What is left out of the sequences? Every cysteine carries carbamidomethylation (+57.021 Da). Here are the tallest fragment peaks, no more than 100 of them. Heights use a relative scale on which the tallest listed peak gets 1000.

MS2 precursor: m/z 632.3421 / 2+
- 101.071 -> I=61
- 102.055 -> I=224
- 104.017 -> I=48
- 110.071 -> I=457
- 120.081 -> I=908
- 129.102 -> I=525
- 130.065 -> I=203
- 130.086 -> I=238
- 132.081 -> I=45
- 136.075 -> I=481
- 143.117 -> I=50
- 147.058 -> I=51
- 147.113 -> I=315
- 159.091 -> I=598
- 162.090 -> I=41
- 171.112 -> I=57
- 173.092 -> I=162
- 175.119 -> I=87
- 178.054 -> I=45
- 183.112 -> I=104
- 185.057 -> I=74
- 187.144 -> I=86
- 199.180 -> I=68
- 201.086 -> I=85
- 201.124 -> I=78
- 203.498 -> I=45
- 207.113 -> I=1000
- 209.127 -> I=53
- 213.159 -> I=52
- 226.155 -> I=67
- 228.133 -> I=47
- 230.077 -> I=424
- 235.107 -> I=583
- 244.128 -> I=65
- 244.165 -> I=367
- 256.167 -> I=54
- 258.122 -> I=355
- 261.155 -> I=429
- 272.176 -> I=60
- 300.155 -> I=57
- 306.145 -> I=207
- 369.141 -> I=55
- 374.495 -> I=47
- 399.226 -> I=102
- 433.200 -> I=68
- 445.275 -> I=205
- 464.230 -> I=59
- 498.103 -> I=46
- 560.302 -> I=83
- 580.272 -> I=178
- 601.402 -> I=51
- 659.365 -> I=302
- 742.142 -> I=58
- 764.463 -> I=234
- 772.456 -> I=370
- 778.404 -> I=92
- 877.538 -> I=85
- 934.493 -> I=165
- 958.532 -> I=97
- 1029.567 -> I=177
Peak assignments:
| m/z | ion |
|---|---|
| 147.113 | y1 +K |
| 261.155 | y2 +N |
| 445.275 | y4 +AI |
| 560.302 | y5 +D |
| 659.365 | y6 +V |
| 772.456 | y7 +L |
| 958.532 | y8 +W |
| 1029.567 | y9 +A |
| 235.107 | b2 +SF |
| 306.145 | b3 +A |
| 129.102 | y1-H2O |
| 130.086 | y1-NH3 |
| 244.128 | y2-NH3 |
| 207.113 | a2 |
| 213.159 | LV internal |
| 228.133 | IN internal |
| 258.122 | AW internal |
| 300.155 | DAI internal |
| 399.226 | LVDA internal |
| 120.081 | immonium F |
| 159.091 | immonium W |
Sequence: SFAWLVDAINK (99%)
Molecular formula: C60H90N14O16
Theoretical neutral mass: 1262.6659 Da
Explained intensity: 59%
Cleavages seen: 8 of 10
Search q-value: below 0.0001
Protein match: Uncharacterized protein (MEDL_41533, A0A8S3T428)
Location: 191-201
Measured neutral mass: 1262.670 Da
Residues the ladder does not order: S1-F2, A8-I9
Probable second peptide in the scan: DNVGVVVFGNDK (2+, m/z 631.82): b2 230.077, y4 433.200, y5 580.272, y7 778.404, y9 934.493

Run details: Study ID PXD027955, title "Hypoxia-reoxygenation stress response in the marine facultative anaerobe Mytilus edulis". Taxonomy: Mytilus edulis. Experimental condition: material: digestive gland mitochondria; extract: phosphoprotein enrichment; treatment: normoxic control. Proteins were subjected to digestion with trypsin. Analysis was carried out on Q Exactive.